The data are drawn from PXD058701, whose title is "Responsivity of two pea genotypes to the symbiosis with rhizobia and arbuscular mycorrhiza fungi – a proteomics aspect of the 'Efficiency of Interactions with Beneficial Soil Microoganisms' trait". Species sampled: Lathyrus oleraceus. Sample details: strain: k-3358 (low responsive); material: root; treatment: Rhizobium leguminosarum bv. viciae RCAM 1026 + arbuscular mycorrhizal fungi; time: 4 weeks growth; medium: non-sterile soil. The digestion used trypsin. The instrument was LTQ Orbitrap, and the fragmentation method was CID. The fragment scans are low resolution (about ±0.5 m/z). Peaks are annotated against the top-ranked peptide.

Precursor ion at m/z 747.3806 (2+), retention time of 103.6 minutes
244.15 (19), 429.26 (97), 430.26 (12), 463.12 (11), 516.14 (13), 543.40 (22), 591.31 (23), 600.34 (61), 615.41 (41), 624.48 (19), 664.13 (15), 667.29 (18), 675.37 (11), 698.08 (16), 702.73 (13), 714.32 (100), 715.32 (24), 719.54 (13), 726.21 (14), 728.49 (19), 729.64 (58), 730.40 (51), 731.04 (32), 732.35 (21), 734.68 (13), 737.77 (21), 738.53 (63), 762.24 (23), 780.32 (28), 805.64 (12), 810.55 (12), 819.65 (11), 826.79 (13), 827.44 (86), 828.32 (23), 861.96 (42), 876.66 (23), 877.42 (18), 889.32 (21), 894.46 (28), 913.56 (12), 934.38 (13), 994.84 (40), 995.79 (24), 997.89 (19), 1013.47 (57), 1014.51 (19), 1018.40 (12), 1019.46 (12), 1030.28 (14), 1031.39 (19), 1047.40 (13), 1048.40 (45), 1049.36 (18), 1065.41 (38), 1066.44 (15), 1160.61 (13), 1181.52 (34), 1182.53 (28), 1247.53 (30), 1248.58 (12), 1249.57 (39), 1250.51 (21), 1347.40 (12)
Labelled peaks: y4 (429.26), y5 (543.40), y6 (600.34), y7 (714.32), y8 (827.44), y9 (1013.47), y10 (1160.61), y11 (1247.53), y11(2+) (624.48), y12(2+) (698.08), b5 (667.29), b6 (780.32), b7 (894.46), b9 (1065.41), b4-H2O (463.12), b8-NH3 (934.38), b9-H2O (1047.40), precursor-H2O(2+) (738.53), y4 M+1 (430.26), y7 M+1 (715.32), y8 M+1 (828.32), y9 M+1 (1014.51), b9 M+1 (1066.44), y11 M+1 (1248.58)
Top hit: VFSFWLNGNPNAK
Certainty: 99%
Modifications: none; Formula: C71H100N18O18; Calculated mass: 1492.7463 Da; Share of listed intensity explained: 48%; Bond coverage: 9 of 12; Protein match: Aspartic proteinase (KIW84_030721, A0A9D4XQI1); Protein positions: 223-235; Observed mass: 1492.747 Da